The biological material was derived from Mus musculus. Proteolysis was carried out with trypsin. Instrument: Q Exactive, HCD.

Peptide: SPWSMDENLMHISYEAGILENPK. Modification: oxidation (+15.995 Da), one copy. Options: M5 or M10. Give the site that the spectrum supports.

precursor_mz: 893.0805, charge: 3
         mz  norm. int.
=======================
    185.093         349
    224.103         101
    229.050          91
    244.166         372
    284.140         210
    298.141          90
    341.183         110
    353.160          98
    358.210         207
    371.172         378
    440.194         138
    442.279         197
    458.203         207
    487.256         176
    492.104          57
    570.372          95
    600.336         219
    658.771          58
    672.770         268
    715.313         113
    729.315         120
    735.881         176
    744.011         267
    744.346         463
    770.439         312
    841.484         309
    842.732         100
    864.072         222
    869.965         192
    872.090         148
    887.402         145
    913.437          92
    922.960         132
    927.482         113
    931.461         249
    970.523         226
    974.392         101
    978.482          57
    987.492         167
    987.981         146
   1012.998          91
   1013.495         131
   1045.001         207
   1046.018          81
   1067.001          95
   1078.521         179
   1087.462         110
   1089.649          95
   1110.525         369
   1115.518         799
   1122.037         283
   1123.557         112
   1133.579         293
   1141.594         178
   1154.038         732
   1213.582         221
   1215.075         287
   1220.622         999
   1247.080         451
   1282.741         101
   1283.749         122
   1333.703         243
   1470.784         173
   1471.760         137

M10 bears the modification, and the peptide is SPWSMDENLM[+15.9949]HISYEAGILENPK. With the modification on M10 there is a fit to y16^2 at 922.960, y17^2 at 987.492 and y18^2 at 1045.001; with it on M5 there is not.

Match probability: 99%
Peak labels: 185.093 [b2] | 244.166 [y2] | 284.140 [int(PW)] | 341.183 [y3-NH3] | 353.160 [b3-H2O] | 358.210 [y3] | 371.172 [b3] | 440.194 [b4-H2O] | 458.203 [b4] | 487.256 [y4] | 600.336 [y5] | 672.770 [b11^2] | 729.315 [b12^2] | 735.881 [y13^2] | 770.439 [y7] | 841.484 [y8] | 864.072 [y22^3] | 887.402 [p-NH3^3] | 922.960 [y16^2] | 970.523 [y9] | 974.392 [b17-NH3^2] | 978.482 [y17-H2O^2] | 987.492 [y17^2] | 1012.998 [y18-CH4SO^2] | 1013.495 [y18-CH4SO^2+i] | 1045.001 [y18^2] | 1078.521 [y19-CH4SO^2] | 1110.525 [y19^2] | 1122.037 [y20-CH4SO^2] | 1133.579 [y10] | 1154.038 [y20^2] | 1215.075 [y21-CH4SO^2] | 1220.622 [y11] | 1247.080 [y21^2] | 1333.703 [y12] | 1470.784 [y13]